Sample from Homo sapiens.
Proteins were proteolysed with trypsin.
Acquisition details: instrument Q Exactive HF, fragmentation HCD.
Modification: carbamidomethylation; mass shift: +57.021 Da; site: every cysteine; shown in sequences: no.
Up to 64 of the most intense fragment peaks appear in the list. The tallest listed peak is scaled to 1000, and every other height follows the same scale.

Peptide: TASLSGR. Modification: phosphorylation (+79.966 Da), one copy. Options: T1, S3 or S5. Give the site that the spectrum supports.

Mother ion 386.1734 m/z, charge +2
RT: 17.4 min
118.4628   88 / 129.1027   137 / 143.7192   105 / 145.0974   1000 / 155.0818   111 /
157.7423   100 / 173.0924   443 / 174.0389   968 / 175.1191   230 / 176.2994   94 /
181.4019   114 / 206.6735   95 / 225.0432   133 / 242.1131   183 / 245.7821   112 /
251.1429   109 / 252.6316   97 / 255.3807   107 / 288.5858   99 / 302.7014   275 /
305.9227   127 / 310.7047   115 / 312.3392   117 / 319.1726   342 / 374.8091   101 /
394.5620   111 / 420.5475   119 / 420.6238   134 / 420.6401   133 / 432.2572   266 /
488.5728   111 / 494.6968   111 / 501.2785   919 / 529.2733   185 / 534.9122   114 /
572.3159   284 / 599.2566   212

Take b2 at 173.0924 and y5 at 599.2566: this evidence fits S3 and not T1. On the basis of y3 at 319.1726 and y4 at 432.2572, the site that fits is S3, not S5. The site is S3, that is, TAS(ph)LSGR.

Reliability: 0.99
Peaks accounted for:
  145.0974 a2
  155.0818 b2-H2O
  173.0924 b2
  175.1191 y1
  242.1131 b3-H3PO4
  251.1429 y5-H3PO4 2+
  319.1726 y3
  432.2572 y4
  501.2785 y5-H3PO4
  572.3159 y6-H3PO4
  599.2566 y5